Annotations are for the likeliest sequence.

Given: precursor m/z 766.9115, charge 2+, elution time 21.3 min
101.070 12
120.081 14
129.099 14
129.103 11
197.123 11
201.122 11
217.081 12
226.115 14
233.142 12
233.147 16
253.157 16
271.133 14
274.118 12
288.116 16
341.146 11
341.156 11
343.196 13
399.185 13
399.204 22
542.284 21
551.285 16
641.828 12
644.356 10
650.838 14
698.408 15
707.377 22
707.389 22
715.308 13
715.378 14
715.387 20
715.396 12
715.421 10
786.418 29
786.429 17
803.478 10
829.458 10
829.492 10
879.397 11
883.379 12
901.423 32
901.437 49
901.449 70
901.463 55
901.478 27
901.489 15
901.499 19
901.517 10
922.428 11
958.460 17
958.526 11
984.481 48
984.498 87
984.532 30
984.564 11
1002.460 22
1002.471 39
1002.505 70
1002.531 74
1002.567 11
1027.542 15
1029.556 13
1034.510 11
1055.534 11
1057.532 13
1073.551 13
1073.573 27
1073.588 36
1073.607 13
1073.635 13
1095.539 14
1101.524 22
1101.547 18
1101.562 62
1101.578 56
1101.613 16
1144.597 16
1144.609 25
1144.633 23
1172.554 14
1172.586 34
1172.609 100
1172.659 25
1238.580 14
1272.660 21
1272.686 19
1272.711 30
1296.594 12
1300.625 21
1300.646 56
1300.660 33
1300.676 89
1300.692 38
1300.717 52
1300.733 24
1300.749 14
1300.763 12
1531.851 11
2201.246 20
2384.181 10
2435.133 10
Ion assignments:
y2 233.147
b5 644.356
b6 715.387
b7 786.429
b8 901.449
b9 1002.505
b10 1101.562
b10++ 551.285
b11 1172.609
b12 1300.660
b12++ 650.838
b13++ 707.377
y3-H2O 343.196
b9-H2O 984.498
b10-H2O++ 542.284
b12-H2O++ 641.828
a10 1073.573
a11 1144.609
a12 1272.660
int. ADT 288.116
Q immonium 101.070
Putative peptide: LRSWTAADTVAQIT
Estimated probability: 99%
Formula: C67H109N19O22
Explained intensity: 29%
Bond coverage: 9 of 13
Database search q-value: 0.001
Order taken from the database: L1-T5

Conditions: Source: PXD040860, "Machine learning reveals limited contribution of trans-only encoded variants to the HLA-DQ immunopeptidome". The sample comes from Homo sapiens. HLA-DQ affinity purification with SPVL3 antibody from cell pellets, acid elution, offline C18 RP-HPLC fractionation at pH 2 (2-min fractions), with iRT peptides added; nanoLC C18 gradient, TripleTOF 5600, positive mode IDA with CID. Conditions of this sample: run type: fraction series; strain: IHW09060; material: HLA-homozygous B lymphoblastoid cells; medium: RPMI with 15% fetal bovine serum and sodium pyruvate; extract: HLA-DQ-bound peptides (SPVL3 antibody affinity eluate); fraction: RP-HPLC fraction 22. Prep note: protease digestion skipped. Instrument of acquisition: TripleTOF 5600.